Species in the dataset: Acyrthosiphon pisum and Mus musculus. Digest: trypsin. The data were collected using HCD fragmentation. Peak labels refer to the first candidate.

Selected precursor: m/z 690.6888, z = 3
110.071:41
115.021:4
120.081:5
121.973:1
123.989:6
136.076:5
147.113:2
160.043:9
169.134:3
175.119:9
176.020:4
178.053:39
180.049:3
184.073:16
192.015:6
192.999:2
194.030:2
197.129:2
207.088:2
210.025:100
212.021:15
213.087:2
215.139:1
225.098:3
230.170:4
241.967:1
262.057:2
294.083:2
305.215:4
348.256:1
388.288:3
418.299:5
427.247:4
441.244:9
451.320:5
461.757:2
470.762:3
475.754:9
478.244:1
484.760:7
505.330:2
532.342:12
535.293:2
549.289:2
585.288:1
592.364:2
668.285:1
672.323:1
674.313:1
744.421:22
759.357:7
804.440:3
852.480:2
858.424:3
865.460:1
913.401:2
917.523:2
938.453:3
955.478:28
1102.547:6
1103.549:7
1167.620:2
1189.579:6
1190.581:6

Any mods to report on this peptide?
Yes. To be listed: a TMTpro tag on the N-terminus and carbamidomethylation on C13.

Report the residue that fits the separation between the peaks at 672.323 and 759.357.
The residue mass of serine (S) is 87.032, which matches the gap of 87.034.

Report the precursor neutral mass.
2069.045 Da, from (m/z − 1.00728) × 3.

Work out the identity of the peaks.
imm(H) (110.071) | imm(F) (120.081) | y1 (175.119) | tag ion (305.215) | b1 (418.299) | b5^2 (441.244) | b6-H2O^2 (475.754) | y8^2 (478.244) | b6^2 (484.760) | b2 (532.342) | b7-H2O^2 (549.289) | y4 (585.288) | internal-PVSSHC(cam) (668.285) | y5 (672.323) | b4 (744.421) | y6 (759.357) | y7 (858.424) | y8-NH3 (938.453) | y8 (955.478) | y9 (1102.547) | y9+i (1103.549) | y10 (1189.579) | y10+i (1190.581)

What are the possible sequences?
(tmtpro)-INPDHSFPVSSHC(cam)LR
Reliability: 0.99

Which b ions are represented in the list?
b1, b2, b4, b5 and b6.

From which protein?
MAU2 chromatid cohesion factor homolog (Mau2, Q9D2X5, Mus musculus), residues 450 to 464.

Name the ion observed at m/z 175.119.
The peak at m/z 175.119 comes from y1, that is, the last residue (R), charge 1+.

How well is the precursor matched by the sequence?
The calculated m/z equals 690.6885; accordingly, the error equals +0.4 ppm.